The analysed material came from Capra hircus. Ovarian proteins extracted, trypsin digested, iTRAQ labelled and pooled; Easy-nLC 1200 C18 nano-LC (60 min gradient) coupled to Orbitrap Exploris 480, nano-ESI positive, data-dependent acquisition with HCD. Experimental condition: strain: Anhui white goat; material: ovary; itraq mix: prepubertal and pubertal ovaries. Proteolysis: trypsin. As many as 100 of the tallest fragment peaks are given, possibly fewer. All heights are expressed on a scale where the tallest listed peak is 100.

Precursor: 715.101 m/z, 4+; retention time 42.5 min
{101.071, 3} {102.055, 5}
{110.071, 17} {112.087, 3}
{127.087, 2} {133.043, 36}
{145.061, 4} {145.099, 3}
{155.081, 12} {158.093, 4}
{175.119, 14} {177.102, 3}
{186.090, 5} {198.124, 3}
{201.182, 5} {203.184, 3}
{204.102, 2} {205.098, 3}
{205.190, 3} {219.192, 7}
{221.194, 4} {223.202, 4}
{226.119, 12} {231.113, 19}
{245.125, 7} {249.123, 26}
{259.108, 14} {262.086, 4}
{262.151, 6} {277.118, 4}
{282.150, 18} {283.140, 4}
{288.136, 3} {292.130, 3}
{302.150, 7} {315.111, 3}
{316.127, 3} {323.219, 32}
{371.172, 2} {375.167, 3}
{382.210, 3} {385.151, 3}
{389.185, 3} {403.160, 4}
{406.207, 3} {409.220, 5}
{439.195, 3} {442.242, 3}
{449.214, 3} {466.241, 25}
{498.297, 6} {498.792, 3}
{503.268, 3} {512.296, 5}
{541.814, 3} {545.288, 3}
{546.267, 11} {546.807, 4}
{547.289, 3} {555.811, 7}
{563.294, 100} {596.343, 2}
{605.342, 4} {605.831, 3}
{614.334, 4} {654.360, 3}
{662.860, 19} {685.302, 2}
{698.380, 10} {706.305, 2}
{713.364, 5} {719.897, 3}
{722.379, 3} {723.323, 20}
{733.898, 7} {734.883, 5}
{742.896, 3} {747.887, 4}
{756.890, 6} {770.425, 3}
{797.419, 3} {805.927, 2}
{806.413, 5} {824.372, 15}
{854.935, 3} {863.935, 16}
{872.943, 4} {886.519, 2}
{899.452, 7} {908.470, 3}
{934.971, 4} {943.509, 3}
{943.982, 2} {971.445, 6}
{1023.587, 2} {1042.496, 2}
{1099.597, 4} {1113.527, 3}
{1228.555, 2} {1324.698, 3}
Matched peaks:
m/z 175.119: y1
m/z 262.151: y2
m/z 409.220: y3
m/z 466.241: y4
m/z 563.294: y5
m/z 282.150: y5^2+
m/z 723.323: y6
m/z 824.372: y7
m/z 971.445: y8
m/z 1113.527: y10
m/z 1228.555: y11
m/z 722.379: b11^2+
m/z 872.943: b14^2+
m/z 908.470: b15^2+
m/z 943.982: b16^2+
m/z 158.093: y1-NH3
m/z 245.125: y2-NH3
m/z 449.214: y4-NH3
m/z 545.288: y5-H2O
m/z 546.267: y5-NH3
m/z 706.305: y6-NH3
m/z 756.890: b12-H2O^2+
m/z 863.935: b14-H2O^2+
m/z 899.452: b15-H2O^2+
m/z 934.971: b16-H2O^2+
m/z 127.087: internal PG-CO
m/z 145.061: internal GS
m/z 155.081: internal PG
m/z 177.102: internal FG-CO
m/z 198.124: internal PQ-CO
m/z 205.098: internal FG
m/z 226.119: internal PQ
m/z 231.113: internal FT-H2O
m/z 249.123: internal FT
m/z 262.086: internal TC[Carbamidomethyl]
m/z 283.140: internal PQG
m/z 292.130: internal FGS
m/z 302.150: internal PGF
m/z 315.111: internal C[Carbamidomethyl]PG
m/z 382.210: internal PQGV
m/z 389.185: internal FGSP
m/z 439.195: internal HSVD
m/z 101.071: imm. Q
m/z 102.055: imm. E
m/z 110.071: imm. H
m/z 112.087: imm. R-NH3
m/z 133.043: imm. C(cam)
Ranking:
- [iTRAQ8plex]-EFGSPQGVSLHSVDAAFTC[Carbamidomethyl]PGFSR [0.99]
Mods: an iTRAQ 8-plex tag on the N-terminus and carbamidomethylation on C19; Molecular formula: C119[13C]7H189N34[15N]O39S; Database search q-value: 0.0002; Neutral mass: 2856.375 Da